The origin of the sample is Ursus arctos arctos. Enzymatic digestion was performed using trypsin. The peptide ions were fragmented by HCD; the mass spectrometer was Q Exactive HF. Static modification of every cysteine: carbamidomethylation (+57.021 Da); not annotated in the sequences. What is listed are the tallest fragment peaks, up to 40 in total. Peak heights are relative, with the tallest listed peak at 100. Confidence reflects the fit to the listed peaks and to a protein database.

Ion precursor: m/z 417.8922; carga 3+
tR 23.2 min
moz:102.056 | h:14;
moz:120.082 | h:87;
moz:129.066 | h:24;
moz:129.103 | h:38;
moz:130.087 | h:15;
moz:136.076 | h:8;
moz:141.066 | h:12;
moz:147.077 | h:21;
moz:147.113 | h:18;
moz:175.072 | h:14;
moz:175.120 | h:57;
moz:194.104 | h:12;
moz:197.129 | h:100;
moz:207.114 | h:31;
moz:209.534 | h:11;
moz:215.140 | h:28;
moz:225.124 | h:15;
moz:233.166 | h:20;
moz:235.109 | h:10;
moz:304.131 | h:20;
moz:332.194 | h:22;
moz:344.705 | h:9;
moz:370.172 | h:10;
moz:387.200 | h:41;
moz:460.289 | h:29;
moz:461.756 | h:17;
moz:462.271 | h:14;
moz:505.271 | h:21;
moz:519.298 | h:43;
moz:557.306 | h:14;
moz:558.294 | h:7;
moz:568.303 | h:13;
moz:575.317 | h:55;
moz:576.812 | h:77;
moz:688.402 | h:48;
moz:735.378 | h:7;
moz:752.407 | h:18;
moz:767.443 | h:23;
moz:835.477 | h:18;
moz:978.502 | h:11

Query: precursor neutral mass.
From (m/z − 1.00728) × 3 we get 1250.655 Da.

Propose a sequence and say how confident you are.
ELSSFIDKGQK
Probability correct: 99%
Other possibilities: n/a

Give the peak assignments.
120.082 F immonium, 575.317 y5, 688.402 y6, 129.103 y1-H2O, 460.289 y4, 215.140 a2, 332.194 y3, 505.271 y9++, 835.477 y7, 147.113 y1, 461.756 y8++, 130.087 y1-NH3, 225.124 b2-H2O, 102.056 a1, 557.306 y5-H2O, 344.705 y6++, 558.294 y5-NH3

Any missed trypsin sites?
Missed cleavages: 1; C-terminal to K8.

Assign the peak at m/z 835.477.
At m/z 835.477 the ion is y7, which denotes the last 7 residues (FIDKGQK), charge 1+.

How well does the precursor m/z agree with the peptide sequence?
The calculated m/z is 417.8908, so the error is +3.3 ppm.

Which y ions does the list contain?
y1, y3, y4, y5, y6, y7, y8 and y9.